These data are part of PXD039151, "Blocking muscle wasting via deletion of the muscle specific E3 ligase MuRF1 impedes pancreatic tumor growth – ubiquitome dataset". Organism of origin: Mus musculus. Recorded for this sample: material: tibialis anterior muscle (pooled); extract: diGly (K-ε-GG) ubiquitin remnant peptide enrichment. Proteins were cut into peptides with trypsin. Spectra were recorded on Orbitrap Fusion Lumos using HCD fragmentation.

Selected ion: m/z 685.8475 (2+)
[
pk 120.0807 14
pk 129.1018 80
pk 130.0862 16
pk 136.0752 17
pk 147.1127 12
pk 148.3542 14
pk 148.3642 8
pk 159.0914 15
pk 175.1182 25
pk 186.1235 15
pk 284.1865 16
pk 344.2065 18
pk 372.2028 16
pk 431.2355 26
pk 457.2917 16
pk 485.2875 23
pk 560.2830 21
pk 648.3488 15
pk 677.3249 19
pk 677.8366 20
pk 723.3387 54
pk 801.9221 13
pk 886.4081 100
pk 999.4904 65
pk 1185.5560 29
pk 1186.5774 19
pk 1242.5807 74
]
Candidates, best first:
1) KGWLYYEAGQR, 0.99
Formula: C64H91N17O17 | Theoretical neutral mass: 1369.6779 Da | Error: +1.9 ppm | Bonds covered: 8 of 10 | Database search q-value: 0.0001 | From protein: Plectin (Plec, Q9QXS1) | Residues: 4520-4530 | Organism: Mus musculus | Measured neutral mass: 1369.680 Da | Order not fixed by the main ion series: A8-Q10
Peak assignments: 136.08 -> Imm-Y; 159.09 -> Imm-W; 175.12 -> y(1); 186.12 -> b(2); 344.21 -> a(3); 372.20 -> b(3); 431.24 -> y(4); 457.29 -> a(4); 485.29 -> b(4); 560.28 -> y(5); 648.35 -> b(5); 677.32 -> prec-17^2; 723.34 -> y(6); 886.41 -> y(7); 999.49 -> y(8); 1185.56 -> y(9); 1242.58 -> y(10)